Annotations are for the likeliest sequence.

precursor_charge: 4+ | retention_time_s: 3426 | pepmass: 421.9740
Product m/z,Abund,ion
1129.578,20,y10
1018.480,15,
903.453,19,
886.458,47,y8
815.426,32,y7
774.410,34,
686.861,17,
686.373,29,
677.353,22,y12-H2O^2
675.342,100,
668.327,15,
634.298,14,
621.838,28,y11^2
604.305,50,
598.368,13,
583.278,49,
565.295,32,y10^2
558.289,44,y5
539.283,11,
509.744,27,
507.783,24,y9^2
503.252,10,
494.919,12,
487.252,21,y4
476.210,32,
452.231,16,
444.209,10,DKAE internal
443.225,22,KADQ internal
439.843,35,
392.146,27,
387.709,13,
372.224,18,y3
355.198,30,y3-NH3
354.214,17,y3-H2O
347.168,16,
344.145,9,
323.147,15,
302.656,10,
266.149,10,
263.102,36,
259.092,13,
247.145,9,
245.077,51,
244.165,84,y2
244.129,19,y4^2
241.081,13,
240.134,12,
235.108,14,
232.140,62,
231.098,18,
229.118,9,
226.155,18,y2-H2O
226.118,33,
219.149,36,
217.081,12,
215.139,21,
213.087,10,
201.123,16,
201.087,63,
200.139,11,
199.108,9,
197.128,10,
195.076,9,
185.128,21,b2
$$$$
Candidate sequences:
  LAEEIDKAEKADQPK, probability 0.99
Mods: none
Molecular formula: C72H121N19O27
Monoisotopic mass: 1683.8679 Da
Precursor error: -0.6 ppm
Matched intensity: 32%
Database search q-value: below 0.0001
Protein match: Cytochrome c-555, membrane-bound (CT0073, Q8KG95)
Position in protein: 27-41
Organism: Chlorobaculum tepidum
Precursor neutral mass: 1683.867 Da

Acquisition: Organism(s): Chlorobaculum tepidum TLS. Sample conditions: material: whole cell lysate; time: 40 hours post incubation. Protein digestion was performed with trypsin. Fragmented by HCD.